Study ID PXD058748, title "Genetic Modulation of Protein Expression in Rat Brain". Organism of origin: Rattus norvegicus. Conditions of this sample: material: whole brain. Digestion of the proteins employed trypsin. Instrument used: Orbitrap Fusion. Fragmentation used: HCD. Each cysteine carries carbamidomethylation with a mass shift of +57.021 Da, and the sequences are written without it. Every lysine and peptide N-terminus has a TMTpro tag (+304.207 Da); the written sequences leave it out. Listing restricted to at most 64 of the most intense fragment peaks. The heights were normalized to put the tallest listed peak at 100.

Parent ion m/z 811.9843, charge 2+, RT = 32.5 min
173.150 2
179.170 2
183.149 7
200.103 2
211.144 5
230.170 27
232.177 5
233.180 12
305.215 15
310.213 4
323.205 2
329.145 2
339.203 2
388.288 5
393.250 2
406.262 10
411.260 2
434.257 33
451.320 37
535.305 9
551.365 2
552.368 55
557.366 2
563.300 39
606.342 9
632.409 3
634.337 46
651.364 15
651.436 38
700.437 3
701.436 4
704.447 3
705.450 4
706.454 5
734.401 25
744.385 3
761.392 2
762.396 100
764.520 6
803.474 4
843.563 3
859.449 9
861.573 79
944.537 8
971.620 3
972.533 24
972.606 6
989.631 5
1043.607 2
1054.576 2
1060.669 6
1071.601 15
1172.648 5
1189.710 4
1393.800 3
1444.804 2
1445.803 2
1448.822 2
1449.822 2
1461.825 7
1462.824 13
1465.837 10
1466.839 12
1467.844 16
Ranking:
1. EEAQPIVTK | 0.99
Modified residues: only the fixed ones | Calculated monoisotopic mass: 1621.9536 Da | Precursor error: +0.3 ppm | Intensity explained: 79% | Bonds covered: 8 of 8 | Protein match: Heterogeneous nuclear ribonucleoprotein U-like protein 2 (Hnrnpul2, A6HZV0) | Protein's organism: Rattus norvegicus | Residues the ladder does not order: none
Annotated peaks:
173.150 2 unknown
179.170 2 unknown
183.149 7 int PI-CO
200.103 2 int AQ
211.144 5 int PI
230.170 27 unknown
232.177 5 unknown
233.180 12 unknown
305.215 15 whole tag
310.213 4 int PIV
323.205 2 unknown
329.145 2 int EAQ
339.203 2 int QPI
388.288 5 unknown
393.250 2 unknown
406.262 10 a1
411.260 2 int PIVT
434.257 33 b1
451.320 37 y1
535.305 9 a2
551.365 2 unknown
552.368 55 y2
557.366 2 unknown
563.300 39 b2
606.342 9 a3
632.409 3 unknown
634.337 46 b3
651.364 15 unknown
651.436 38 y3
700.437 3 unknown
701.436 4 unknown
704.447 3 unknown
705.450 4 unknown
706.454 5 unknown
734.401 25 a4
744.385 3 b4-H2O
761.392 2 unknown
762.396 100 b4
764.520 6 y4
803.474 4 prec-NH3(2+)
843.563 3 y5-H2O
859.449 9 b5
861.573 79 y5
944.537 8 a6
971.620 3 y6-H2O
972.533 24 b6
972.606 6 y6-NH3
989.631 5 y6
1043.607 2 a7
1054.576 2 b7-NH3
1060.669 6 y7
1071.601 15 b7
1172.648 5 b8
1189.710 4 y8
1393.800 3 unknown
1444.804 2 unknown
1445.803 2 unknown
1448.822 2 unknown
1449.822 2 unknown
1461.825 7 unknown
1462.824 13 unknown
1465.837 10 unknown
1466.839 12 unknown
1467.844 16 unknown